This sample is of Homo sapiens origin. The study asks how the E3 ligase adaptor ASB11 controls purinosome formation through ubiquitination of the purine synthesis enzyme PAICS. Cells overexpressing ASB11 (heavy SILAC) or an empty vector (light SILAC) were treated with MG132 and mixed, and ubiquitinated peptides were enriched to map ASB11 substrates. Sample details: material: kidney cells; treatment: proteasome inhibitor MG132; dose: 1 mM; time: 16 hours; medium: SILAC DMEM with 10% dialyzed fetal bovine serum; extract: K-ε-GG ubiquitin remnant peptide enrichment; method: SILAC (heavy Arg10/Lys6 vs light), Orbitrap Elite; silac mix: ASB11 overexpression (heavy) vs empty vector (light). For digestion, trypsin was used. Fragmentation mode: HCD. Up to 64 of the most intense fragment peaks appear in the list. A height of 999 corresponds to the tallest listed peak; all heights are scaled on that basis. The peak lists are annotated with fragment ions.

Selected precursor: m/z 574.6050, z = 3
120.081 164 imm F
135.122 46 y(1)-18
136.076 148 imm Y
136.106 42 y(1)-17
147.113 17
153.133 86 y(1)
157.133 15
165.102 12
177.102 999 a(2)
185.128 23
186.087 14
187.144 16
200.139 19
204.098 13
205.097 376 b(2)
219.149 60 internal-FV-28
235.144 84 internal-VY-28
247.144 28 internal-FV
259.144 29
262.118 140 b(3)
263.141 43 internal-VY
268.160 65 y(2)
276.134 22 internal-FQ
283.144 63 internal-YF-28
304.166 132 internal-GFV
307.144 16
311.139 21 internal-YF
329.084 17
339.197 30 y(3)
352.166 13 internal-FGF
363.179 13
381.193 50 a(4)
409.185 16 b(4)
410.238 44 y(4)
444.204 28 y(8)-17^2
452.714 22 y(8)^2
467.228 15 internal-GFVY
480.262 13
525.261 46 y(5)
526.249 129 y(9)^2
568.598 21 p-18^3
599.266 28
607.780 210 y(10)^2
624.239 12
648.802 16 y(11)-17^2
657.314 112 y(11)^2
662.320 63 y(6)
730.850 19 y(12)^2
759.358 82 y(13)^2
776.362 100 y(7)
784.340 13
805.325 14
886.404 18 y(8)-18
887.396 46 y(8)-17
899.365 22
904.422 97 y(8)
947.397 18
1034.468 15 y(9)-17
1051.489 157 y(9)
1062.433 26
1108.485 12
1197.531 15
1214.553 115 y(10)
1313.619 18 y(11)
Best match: GFGFVYFQNHDAADK[+6.0201]
P(correct): 99%
Modifications: a heavy SILAC label on K15; Chemical formula: C74[13C]6H106N20O23; Error: -0.5 ppm; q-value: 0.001; Species: Homo sapiens